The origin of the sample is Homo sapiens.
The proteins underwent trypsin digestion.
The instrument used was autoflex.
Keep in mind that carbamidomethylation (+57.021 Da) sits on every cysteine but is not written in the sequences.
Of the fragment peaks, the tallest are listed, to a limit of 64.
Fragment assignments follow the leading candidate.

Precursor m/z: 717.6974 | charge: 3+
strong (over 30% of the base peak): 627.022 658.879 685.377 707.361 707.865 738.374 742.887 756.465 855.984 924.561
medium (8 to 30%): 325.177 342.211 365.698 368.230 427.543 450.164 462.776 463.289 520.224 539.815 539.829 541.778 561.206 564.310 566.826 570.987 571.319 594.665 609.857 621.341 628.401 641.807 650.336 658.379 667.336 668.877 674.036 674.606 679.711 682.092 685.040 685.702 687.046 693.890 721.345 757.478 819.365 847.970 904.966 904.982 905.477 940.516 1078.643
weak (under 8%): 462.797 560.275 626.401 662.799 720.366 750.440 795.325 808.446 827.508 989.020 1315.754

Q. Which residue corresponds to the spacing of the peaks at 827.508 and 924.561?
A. That is a gap of 97.053, so it matches proline (P) (residue mass 97.053).

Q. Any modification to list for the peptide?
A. Yes. Present: phosphorylation on S11.

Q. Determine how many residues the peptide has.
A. Length: 21 residues.

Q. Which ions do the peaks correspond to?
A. {"462.776": "y(8)++", "539.829": "y(10)++", "564.310": "internal PAPNLA", "609.857": "y(12)-H3PO4++", "650.336": "y(12)-NH3++", "658.379": "y(13)-H3PO4++", "658.879": "y(13)-H3PO4++ M+1", "667.336": "b(7)", "685.040": "precursor-H3PO4+++", "685.377": "precursor-H3PO4+++ M+1", "693.890": "y(14)-H3PO4++", "707.361": "y(13)++", "707.865": "y(13)++ M+1", "720.366": "b(8)-H2O", "721.345": "b(8)-NH3", "738.374": "b(8)", "742.887": "y(14)++", "750.440": "y(15)-H3PO4++", "756.465": "y(6)", "827.508": "y(7)", "855.984": "y(17)-H3PO4++", "904.982": "y(17)++", "924.561": "y(8)", "989.020": "y(19)++", "1078.643": "y(10)", "1315.754": "y(13)-H3PO4"}

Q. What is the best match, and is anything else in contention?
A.
1. SSPAPNLAPAS[Phospho]PGPAQLQLVR (0.99)

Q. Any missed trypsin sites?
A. Zero missed sites.

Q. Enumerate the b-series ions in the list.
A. b7 and b8.

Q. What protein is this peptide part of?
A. KN motif and ankyrin repeat domain-containing protein 3 (KANK3, Q6NY19), residues 167 to 187.